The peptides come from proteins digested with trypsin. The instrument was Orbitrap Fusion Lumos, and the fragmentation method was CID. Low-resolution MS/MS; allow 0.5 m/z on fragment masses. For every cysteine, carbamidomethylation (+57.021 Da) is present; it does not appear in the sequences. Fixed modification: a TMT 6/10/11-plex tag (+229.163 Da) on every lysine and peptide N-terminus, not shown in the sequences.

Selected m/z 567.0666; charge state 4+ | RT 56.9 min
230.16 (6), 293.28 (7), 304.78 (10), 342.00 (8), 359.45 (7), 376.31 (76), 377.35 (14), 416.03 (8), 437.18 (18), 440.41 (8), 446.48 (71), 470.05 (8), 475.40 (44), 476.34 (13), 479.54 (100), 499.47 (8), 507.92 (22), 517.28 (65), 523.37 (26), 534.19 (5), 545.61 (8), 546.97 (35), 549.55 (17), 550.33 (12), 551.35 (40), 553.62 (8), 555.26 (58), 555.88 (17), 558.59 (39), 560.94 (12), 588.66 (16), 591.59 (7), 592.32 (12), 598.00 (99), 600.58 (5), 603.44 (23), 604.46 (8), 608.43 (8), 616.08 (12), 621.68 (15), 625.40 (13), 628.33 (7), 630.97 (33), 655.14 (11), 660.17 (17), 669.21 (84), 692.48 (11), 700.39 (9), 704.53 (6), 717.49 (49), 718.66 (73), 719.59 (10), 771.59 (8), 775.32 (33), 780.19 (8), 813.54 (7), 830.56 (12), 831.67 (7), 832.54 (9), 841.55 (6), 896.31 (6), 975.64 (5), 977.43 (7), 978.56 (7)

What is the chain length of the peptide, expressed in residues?
Peptide length = 15 residues.

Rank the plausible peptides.
QLHVM(+15.99)DETHVINQVK 0.99

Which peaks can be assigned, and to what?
{"304.78": "b3^2", "376.31": "y1", "377.35": "y1 isotope", "416.03": "y5^2", "446.48": "b9^3", "475.40": "y2", "476.34": "y2 isotope", "479.54": "b10^3", "517.28": "b11^3", "534.19": "y7^2", "553.62": "y12^3", "555.26": "b12^3", "598.00": "b13^3", "600.58": "b8^2", "603.44": "y3", "604.46": "y3 isotope", "608.43": "b3", "669.21": "b9^2", "700.39": "y4-NH3", "717.49": "y4", "718.66": "b10^2", "775.32": "b11^2", "780.19": "y11^2", "813.54": "y5-NH3", "830.56": "y5", "831.67": "y5 isotope", "896.31": "b13^2"}

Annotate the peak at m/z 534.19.
You are looking at y7^2 at m/z 534.19, which corresponds to the last 7 residues (HVINQVK), charge 2+.

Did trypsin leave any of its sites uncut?
No site was missed.

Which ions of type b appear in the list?
b3, b8, b9, b10, b11, b12 and b13.